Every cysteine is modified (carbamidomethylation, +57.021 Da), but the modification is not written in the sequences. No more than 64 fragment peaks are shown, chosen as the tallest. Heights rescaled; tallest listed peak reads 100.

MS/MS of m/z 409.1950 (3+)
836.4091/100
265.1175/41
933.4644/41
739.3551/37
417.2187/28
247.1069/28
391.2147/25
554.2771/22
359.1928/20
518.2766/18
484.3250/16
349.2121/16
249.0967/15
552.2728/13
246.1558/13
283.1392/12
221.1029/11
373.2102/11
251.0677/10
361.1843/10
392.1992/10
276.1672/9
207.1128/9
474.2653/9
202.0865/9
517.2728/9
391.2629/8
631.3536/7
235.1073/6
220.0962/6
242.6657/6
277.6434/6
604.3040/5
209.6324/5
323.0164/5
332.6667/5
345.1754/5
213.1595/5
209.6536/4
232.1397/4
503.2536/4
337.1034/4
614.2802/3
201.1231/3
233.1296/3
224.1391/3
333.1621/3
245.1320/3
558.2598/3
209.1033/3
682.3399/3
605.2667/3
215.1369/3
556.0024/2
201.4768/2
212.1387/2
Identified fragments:
y2	232.1397
y4	417.2187
y5	554.2771
y5²⁺	277.6434
y6	682.3399
y7	739.3551
y8	836.4091
y9	933.4644
y6-NH3²⁺	333.1621
a2	265.1175
internal PGQ	283.1392
Shortlist:
- EYPPGQHGQGR [firm]
Modified residues: none
Chemical formula: C52H76N18O17
Calculated monoisotopic mass: 1224.5636 Da
Matched intensity: 44%
Bond coverage: 7 of 10
Neutral mass: 1224.563 Da

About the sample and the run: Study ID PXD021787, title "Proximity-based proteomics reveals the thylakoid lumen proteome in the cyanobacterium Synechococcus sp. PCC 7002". The study's record names Synechococcus sp. and Picosynechococcus sp. PCC 7002. For digestion, trypsin was used. Measurements were performed with Q Exactive HF-X as the instrument. Note that fragments of known charge are reported as if singly charged.